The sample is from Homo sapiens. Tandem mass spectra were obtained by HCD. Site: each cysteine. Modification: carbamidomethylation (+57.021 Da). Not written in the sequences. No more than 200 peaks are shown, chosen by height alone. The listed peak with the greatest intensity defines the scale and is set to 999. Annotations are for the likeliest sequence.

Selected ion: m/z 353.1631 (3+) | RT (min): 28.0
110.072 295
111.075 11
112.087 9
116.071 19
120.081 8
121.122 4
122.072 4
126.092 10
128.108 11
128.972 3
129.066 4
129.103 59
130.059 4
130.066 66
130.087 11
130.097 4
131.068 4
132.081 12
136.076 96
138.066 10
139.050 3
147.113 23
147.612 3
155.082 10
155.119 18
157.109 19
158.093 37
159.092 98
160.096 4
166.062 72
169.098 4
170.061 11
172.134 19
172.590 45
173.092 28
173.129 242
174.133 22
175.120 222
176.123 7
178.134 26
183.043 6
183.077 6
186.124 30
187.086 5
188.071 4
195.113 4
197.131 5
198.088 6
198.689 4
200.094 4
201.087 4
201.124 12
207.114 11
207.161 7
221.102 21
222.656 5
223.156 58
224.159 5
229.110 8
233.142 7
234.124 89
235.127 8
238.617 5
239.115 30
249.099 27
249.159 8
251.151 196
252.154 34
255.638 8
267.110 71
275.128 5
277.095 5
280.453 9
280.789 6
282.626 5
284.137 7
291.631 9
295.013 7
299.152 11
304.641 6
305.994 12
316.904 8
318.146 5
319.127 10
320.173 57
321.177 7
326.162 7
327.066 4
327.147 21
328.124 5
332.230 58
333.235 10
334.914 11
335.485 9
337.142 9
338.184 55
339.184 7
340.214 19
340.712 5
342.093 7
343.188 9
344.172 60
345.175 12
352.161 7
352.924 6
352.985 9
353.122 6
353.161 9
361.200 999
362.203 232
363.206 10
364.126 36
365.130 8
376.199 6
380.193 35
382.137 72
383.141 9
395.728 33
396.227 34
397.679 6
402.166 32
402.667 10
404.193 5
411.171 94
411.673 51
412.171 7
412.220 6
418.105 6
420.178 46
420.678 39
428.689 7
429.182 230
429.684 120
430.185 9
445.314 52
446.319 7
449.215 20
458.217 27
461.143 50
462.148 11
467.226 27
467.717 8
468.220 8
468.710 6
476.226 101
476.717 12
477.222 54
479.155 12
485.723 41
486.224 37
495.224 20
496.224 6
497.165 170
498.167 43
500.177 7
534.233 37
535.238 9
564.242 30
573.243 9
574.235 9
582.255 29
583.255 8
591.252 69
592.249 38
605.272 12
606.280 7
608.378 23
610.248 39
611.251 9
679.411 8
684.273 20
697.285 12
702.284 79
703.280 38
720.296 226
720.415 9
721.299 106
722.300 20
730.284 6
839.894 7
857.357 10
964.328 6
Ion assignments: imm(H) = 110.072, imm(H) 13C = 111.075, imm(R-NH3) = 112.087, y1-H2O = 157.109, y1-NH3 = 158.093, imm(W) = 159.092, imm(W) 13C = 160.096, y2-NH3^2 = 172.590, a2 = 173.129, a2 13C = 174.133, y1 = 175.120, y1 13C = 176.123, b2 = 201.124, internal LH-CO = 223.156, internal LH-CO 13C = 224.159, y3^2 = 238.617, internal HE-CO = 239.115, internal HE-H2O = 249.099, internal LH = 251.151, internal LH 13C = 252.154, internal HE = 267.110, b5-H2O^2 = 282.626, b5^2 = 291.631, b3-H2O = 320.173, b3-H2O 13C = 321.177, b3 = 338.184, y2-H2O = 343.188, y2-NH3 = 344.172, y2-NH3 13C = 345.175, prec^3 = 353.161, y2 = 361.200, y2 13C = 362.203, y2 13C2 = 363.206, internal HED-H2O = 364.126, internal HED-H2O 13C = 365.130, internal LHE = 380.193, internal HED = 382.137, internal HED 13C = 383.141, y6-H2O^2 = 420.178, y6-H2O^2 13C = 420.678, y6^2 = 429.182, y6^2 13C = 429.684, y6^2 13C2 = 430.185, b4-H2O = 449.215, y3-H2O = 458.217, b4 = 467.226, y3 = 476.226, y7-H2O^2 = 476.717, y7^2 = 485.723, y7^2 13C = 486.224, internal LHED = 495.224, internal LHED 13C = 496.224, internal HEDD = 497.165, internal HEDD 13C = 498.167, b5-H2O = 564.242, y4-H2O = 573.243, b5 = 582.255, b5 13C = 583.255, y4 = 591.252, b6 = 697.285, y5-H2O = 702.284, y5 = 720.296, y5 13C = 721.299, y5 13C2 = 722.300, y6 = 857.357
Peptide call: SLHEDDWR (99%)
Modified residues: none | Formula: C45H64N14O16 | Calculated mass: 1056.4625 Da | Bonds covered: 7 of 7 | Protein match: Lipolysis-stimulated lipoprotein receptor (LSR, Q86X29) | Order taken from the database: none